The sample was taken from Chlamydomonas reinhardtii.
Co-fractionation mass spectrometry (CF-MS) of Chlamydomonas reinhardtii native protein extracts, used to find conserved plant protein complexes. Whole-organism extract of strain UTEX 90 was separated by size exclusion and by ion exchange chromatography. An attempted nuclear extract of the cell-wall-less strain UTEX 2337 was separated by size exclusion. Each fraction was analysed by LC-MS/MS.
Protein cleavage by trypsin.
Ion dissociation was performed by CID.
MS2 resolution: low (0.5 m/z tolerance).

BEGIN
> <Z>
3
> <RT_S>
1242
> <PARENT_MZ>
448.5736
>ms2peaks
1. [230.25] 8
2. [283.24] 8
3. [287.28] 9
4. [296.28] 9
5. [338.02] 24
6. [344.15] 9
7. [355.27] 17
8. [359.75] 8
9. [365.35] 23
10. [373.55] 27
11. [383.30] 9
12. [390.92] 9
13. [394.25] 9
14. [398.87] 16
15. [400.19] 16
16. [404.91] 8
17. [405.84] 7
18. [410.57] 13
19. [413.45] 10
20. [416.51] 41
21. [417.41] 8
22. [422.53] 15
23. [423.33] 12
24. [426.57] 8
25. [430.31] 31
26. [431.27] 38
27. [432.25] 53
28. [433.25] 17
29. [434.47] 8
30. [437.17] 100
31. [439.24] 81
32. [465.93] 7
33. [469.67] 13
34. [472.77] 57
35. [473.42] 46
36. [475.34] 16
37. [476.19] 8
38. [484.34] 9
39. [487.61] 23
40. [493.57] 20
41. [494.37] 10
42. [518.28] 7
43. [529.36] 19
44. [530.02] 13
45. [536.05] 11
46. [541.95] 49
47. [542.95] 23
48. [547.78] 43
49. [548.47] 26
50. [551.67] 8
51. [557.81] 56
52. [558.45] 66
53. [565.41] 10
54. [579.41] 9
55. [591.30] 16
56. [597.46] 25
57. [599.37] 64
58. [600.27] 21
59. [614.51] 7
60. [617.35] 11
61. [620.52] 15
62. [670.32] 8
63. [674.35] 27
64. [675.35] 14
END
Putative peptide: RVLDDAGGYHIK (high, 90%)
Modified residues: none | Error: -0.3 ppm | Backbone bonds with an ion: 4 of 11 | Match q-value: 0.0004 | Measured neutral mass: 1342.699 Da | Order not shown by the fragments: R1-D4, G8-K12
Peak identities:
* 338.02 = y6^2
* 373.55 = y7^2
* 484.34 = b4
* 617.35 = y5
* 670.32 = b6
* 674.35 = y6
* 675.35 = y6 iso1